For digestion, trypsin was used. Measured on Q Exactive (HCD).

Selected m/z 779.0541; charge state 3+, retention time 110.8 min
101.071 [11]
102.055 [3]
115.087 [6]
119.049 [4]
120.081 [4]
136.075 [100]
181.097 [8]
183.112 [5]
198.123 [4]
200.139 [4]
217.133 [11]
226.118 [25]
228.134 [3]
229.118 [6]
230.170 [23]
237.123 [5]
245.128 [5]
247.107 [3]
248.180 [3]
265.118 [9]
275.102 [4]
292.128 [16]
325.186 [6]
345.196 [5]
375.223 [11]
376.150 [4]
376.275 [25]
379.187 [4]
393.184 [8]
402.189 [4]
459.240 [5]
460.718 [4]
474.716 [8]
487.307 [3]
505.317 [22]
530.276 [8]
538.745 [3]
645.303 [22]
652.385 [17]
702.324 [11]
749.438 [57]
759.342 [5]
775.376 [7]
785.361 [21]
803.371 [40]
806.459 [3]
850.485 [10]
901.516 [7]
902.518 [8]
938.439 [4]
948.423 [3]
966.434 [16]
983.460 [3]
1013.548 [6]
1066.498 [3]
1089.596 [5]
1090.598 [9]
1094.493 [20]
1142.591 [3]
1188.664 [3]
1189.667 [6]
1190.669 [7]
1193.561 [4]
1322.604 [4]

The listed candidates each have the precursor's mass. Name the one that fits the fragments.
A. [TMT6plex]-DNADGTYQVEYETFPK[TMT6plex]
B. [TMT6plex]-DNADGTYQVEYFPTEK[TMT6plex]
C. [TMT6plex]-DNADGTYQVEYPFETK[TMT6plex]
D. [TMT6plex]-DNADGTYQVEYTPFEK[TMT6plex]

Pick D, [TMT6plex]-DNADGTYQVEYTPFEK[TMT6plex]. Matching the b and y ions to the spectrum gives 14 for A, 15 for B, 14 for C and 18 for D.

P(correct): 99%
Annotated peaks:
- 376.28: y1
- 505.32: y2
- 652.39: y3
- 749.44: y4
- 375.22: y4++
- 850.49: y5
- 1013.55: y6
- 1142.59: y7
- 345.20: b1
- 459.24: b2
- 530.28: b3
- 645.30: b4
- 702.32: b5
- 803.37: b6
- 966.43: b7
- 1094.49: b8
- 1193.56: b9
- 1322.60: b10
- 487.31: y2-H2O
- 785.36: b6-H2O
- 948.42: b7-H2O
- 775.38: a6
- 938.44: a7
- 1066.50: a8
- 200.14: internal QV-CO
- 217.13: internal PF-CO
- 228.13: internal QV
- 229.12: internal VE
- 237.12: internal TY-CO
- 245.13: internal PF
- 247.11: internal TY-H2O
- 265.12: internal TY
- 292.13: internal YQ
- 101.07: imm(Q)
- 102.06: imm(E)
- 120.08: imm(F)
- 136.08: imm(Y)
- 230.17: whole tag